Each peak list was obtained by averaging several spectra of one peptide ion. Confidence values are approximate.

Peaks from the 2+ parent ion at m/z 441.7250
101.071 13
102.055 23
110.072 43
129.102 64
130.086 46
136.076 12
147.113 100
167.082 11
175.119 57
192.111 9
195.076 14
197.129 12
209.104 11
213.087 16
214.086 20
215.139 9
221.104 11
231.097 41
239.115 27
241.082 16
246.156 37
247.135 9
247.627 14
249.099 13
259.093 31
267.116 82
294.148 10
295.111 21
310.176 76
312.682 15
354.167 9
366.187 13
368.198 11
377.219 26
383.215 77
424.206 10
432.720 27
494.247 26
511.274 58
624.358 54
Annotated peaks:
* 101.07 = imm(Q)
* 102.06 = a1
* 110.07 = imm(H)
* 175.12 = y1
* 209.10 = internal HA
* 231.10 = a2
* 241.08 = b2-H2O
* 246.16 = y2
* 247.63 = y4-NH3++
* 259.09 = b2
* 312.68 = y5++
* 354.17 = b3-H2O
* 366.19 = y3-NH3
* 368.20 = y6-H2O++
* 383.22 = y3
* 432.72 = precursor-H2O++
* 494.25 = y4-NH3
* 511.27 = y4
* 624.36 = y5
Top hit: EELQHAR
Match confidence: secure
Formula: C36H59N13O13
Calculated monoisotopic mass: 881.4355 Da
From protein: Multidrug export protein EmrA (emrA, P27303)
Residues: 158-164

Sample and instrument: Organism: Escherichia coli. Fragmented by HCD.